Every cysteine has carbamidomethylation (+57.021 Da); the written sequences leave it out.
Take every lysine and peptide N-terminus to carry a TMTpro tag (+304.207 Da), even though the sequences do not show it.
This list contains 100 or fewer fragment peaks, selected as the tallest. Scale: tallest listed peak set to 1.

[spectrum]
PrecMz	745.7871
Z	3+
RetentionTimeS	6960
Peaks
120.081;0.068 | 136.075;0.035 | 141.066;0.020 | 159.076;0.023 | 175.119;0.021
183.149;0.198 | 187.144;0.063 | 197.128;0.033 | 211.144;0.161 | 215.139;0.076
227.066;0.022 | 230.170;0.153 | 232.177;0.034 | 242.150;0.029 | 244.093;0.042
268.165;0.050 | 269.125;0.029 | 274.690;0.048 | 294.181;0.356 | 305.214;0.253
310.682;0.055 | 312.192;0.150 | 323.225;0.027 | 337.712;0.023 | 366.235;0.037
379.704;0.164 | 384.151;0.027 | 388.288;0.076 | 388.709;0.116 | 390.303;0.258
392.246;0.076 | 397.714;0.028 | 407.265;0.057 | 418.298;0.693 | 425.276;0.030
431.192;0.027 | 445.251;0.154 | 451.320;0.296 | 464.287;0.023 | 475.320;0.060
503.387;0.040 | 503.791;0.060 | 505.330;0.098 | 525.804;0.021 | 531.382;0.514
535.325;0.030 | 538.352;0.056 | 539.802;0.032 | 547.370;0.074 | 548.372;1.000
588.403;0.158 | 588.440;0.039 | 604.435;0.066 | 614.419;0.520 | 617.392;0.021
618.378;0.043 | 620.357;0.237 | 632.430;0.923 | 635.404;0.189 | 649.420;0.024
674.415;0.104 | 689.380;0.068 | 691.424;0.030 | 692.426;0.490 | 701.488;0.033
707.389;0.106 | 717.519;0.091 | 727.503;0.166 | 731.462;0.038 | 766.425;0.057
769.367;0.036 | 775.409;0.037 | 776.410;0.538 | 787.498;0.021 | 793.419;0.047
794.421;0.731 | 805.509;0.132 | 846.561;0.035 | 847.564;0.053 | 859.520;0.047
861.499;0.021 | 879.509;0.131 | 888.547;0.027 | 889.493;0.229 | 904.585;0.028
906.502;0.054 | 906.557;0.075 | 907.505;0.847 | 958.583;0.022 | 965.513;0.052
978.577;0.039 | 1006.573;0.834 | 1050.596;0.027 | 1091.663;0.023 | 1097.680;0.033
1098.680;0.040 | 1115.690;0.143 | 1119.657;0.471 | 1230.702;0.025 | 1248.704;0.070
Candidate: SIDSSIVLPLTLGSPK
P(correct): 99%
Calculated mass: 2234.3383 Da
Precursor error: +0.5 ppm
Intensity explained: 58%
Precursor neutral mass: 2234.339 Da
Residues whose order the peaks leave open: P9-L10
What each peak is: internal LP-CO at 183.149, internal LT-CO at 187.144, internal LT-H2O at 197.128, internal LP at 211.144, internal LT at 215.139, y2²⁺ at 274.690, internal PLT-H2O at 294.181, tag ion at 305.214, internal PLT at 312.192, y4-H2O²⁺ at 337.712, b1 at 392.246, internal LPLT at 425.276, y1 at 451.320, b2 at 505.330, y2 at 548.372, y3-H2O at 617.392, y3-NH3 at 618.378, b3 at 620.357, y3 at 635.404, y4-H2O at 674.415, b4-H2O at 689.380, y4 at 692.426, b4 at 707.389, a5 at 766.425, b5-H2O at 776.410, y5-H2O at 787.498, b5 at 794.421, y5 at 805.509, a6 at 879.509, y6-H2O at 888.547, b6-H2O at 889.493, y6 at 906.557, b6 at 907.505, a7 at 978.577, b7 at 1006.573, a8 at 1091.663, y8-H2O at 1098.680, b8 at 1119.657

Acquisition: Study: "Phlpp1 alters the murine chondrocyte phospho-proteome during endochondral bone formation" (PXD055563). Sample source (organism): Mus musculus. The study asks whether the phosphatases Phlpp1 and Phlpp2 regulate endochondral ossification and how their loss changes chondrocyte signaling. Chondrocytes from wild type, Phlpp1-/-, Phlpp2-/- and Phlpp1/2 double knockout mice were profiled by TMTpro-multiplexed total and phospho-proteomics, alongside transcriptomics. Sample details: material: chondrocytes; extract: total protein (unenriched); fraction: 06. Digestion enzyme: trypsin. Spectrometer: Orbitrap Fusion Lumos.